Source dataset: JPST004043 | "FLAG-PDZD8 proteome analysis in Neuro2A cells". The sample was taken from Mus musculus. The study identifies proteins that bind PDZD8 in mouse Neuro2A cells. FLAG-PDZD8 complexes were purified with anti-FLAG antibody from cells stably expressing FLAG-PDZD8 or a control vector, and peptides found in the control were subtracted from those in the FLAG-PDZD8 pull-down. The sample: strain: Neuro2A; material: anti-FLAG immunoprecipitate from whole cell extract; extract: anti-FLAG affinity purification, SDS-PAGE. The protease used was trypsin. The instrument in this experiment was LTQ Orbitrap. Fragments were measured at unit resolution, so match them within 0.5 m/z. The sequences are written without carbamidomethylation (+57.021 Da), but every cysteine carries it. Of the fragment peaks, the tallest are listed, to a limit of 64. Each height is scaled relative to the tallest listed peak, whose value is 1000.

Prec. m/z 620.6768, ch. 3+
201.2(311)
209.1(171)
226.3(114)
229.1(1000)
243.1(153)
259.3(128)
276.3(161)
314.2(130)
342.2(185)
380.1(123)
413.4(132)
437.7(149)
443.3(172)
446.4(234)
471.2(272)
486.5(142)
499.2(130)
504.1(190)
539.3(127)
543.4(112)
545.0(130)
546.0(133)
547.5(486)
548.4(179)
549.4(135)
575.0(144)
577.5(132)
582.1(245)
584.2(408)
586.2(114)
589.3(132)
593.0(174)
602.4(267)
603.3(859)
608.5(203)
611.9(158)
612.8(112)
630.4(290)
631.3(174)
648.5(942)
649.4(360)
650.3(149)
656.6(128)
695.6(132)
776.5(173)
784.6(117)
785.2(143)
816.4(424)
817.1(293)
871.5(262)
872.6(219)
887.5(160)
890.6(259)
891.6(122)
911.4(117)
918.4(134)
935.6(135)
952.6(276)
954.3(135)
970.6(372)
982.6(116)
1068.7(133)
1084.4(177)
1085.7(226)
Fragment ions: a2 = 201.2 | b2 = 229.1 | y2 = 276.3 | a3 = 314.2 | b3 = 342.2 | y4 = 446.4 | b4 = 471.2 | y15^3 = 545.0 | y5 = 547.5 | y5 13C = 548.4 | y11^2 = 603.3 | y6-H2O = 630.4 | y6 = 648.5 | y6 13C = 649.4 | y13^2 = 695.6 | y7 = 776.5 | b7 = 784.6 | y15^2 = 816.4 | b8 = 871.5 | y8 = 890.6 | y8 13C = 891.6 | b9 = 970.6
Match: VEIEANKSVNKTTGLTR [near certain]
Elemental formula: C78H138N24O28
Calculated mass: 1859.0112 Da
Protein: PDZ domain-containing protein 8 (Pdzd8, B9EJ80)
Taxon: Mus musculus